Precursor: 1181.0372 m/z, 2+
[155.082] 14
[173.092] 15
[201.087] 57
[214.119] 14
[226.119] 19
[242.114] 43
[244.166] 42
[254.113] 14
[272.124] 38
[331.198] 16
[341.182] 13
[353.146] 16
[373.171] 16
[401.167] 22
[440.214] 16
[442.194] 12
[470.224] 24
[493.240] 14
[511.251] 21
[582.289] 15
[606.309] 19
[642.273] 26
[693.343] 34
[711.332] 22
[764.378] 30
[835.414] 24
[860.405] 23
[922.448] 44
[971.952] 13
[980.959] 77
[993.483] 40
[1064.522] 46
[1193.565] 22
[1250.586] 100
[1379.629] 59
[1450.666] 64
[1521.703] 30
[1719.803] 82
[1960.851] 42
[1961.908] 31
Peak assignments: 1250.586 = y14, 1719.803 = y19, 980.959 = y22++, 1450.666 = y16, 1379.629 = y15, 201.087 = b2, 1064.522 = y12, 922.448 = y10, 242.114 = int PGS, 244.166 = y2, 993.483 = y11, 272.124 = b3, 693.343 = y7, 1521.703 = y17, 764.378 = y8, 642.273 = b7, 470.224 = int PTAAE, 835.414 = y9, 860.405 = y19++, 1193.565 = y13, 401.167 = b4, 511.251 = int PGSPTA, 606.309 = y6, 440.214 = int PGSPT, 331.198 = y3, 373.171 = a4, 173.092 = a2, 254.113 = b3-H2O, 155.082 = int PG, 971.952 = y22-H2O++, 341.182 = int PTAA
Proposed peptide: EAAEPGSPTAAEGEAASAASSTSSPK
ID confidence: 99%
PTMs: none; Molecular formula: C95H153N27O43; Calculated monoisotopic mass: 2360.0616 Da; Precursor error: -0.7 ppm; Explained intensity: 85%; Residues whose order the peaks leave open: E1-A2, P5-S7, P8-T9, S21-S23, P25-K26

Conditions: Sample source (organism): Homo sapiens. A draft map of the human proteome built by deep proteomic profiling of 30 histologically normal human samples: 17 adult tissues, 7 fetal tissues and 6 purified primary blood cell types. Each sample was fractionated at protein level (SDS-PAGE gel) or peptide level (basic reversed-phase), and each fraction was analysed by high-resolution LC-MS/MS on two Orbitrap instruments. Experimental condition: clinical group: histologically normal; time: adult; material: spinal cord; extract: basic reversed-phase peptide fractionation; method: basic reversed-phase fractionation, LTQ Orbitrap Elite; fraction: 11. The method of fragmentation was HCD.